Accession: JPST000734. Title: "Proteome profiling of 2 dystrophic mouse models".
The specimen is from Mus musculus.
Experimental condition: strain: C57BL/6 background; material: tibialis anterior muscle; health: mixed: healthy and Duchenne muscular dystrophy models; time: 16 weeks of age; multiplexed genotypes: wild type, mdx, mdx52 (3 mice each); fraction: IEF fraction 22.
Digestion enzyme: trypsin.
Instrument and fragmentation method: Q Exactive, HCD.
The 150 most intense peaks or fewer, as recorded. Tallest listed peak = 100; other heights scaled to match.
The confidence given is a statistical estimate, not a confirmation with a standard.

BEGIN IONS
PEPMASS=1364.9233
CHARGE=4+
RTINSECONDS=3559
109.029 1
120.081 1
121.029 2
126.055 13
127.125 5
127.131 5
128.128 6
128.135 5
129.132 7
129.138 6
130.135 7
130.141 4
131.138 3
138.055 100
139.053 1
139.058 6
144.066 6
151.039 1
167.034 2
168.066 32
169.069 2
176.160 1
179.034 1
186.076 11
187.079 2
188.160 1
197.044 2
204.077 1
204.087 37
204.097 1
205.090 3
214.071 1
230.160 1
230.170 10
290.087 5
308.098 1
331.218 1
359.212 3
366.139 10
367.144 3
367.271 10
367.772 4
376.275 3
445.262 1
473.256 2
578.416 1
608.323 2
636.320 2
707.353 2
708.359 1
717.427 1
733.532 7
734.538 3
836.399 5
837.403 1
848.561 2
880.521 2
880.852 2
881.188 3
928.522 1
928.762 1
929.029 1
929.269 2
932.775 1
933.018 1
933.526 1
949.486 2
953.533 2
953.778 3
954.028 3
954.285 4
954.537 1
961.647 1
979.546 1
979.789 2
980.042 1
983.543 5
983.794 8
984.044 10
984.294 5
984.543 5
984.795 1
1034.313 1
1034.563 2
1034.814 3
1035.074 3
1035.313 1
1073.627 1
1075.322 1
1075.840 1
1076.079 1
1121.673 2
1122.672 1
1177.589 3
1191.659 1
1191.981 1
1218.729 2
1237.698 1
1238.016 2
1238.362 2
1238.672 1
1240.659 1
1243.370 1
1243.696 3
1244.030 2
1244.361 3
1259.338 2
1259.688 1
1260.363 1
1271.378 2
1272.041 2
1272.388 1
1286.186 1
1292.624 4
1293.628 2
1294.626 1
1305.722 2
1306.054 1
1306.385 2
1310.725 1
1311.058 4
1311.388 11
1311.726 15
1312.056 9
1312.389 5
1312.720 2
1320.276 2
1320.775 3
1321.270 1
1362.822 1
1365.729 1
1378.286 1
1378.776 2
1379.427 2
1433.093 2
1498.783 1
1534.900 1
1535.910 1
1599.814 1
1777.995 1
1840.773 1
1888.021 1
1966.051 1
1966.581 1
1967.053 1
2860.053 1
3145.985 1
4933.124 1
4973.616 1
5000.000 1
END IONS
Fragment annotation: none
Ranked matches: no peptide assigned